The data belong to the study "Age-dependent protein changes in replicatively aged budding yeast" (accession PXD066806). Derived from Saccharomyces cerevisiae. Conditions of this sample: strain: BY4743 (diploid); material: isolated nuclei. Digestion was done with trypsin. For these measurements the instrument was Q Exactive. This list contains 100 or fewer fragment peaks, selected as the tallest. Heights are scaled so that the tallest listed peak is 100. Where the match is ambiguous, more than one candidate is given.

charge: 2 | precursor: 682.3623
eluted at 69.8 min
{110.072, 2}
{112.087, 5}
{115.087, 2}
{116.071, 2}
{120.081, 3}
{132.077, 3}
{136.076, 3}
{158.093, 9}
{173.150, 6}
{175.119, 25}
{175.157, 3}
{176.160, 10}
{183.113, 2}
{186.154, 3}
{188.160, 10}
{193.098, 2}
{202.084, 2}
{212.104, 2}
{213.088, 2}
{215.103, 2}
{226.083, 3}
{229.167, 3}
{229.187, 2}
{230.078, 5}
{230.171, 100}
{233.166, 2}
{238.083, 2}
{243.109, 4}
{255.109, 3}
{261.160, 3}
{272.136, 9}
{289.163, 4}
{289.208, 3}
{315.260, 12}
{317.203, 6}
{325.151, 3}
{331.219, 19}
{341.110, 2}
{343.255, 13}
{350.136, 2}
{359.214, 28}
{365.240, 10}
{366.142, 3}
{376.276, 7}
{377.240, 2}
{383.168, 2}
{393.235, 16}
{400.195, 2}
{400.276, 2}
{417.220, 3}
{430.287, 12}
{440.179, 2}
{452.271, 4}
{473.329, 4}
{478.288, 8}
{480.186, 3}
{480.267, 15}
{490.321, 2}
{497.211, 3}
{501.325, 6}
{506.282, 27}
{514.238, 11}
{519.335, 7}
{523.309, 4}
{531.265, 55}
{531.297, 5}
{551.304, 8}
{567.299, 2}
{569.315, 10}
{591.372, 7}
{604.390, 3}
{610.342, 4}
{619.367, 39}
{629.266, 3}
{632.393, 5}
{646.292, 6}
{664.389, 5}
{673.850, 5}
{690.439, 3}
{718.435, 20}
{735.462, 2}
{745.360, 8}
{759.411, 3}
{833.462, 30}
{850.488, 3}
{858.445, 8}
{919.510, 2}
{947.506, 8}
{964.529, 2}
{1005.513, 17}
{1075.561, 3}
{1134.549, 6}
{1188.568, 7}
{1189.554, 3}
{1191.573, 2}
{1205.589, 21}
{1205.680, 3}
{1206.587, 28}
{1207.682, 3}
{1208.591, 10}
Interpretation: (+229.16)-EFLVDNQNR
How sure: high
PTMs: a TMT 6/10/11-plex tag on the N-terminus
Calculated mass: 1362.7095 Da
Bonds covered: 8 of 8
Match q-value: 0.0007
Measured neutral mass: 1362.710 Da
Peptide ends: one end was not made by the enzyme
Order taken from the database: none
Peak assignments: 112.087 Imm-R-NH3; 120.081 Imm-F; 158.093 y1-NH3; 175.119 y1; 202.084 int(DN-CO); 215.103 int(VD); 230.078 int(DN); 230.171 tag ion; 233.166 int(FL-CO); 243.109 int(NQ); 261.160 int(FL); 272.136 y2-NH3; 289.163 y2; 331.219 a1; 359.214 b1; 400.195 y3-NH3; 417.220 y3; 478.288 a2; 506.282 b2; 514.238 y4-NH3; 531.265 y4; 591.372 a3; 619.367 b3; 629.266 y5-NH3; 646.292 y5; 673.850 p-NH3++; 690.439 a4; 718.435 b4; 745.360 y6; 833.462 b5; 858.445 y7; 919.510 a6; 947.506 b6; 1005.513 y8; 1075.561 b7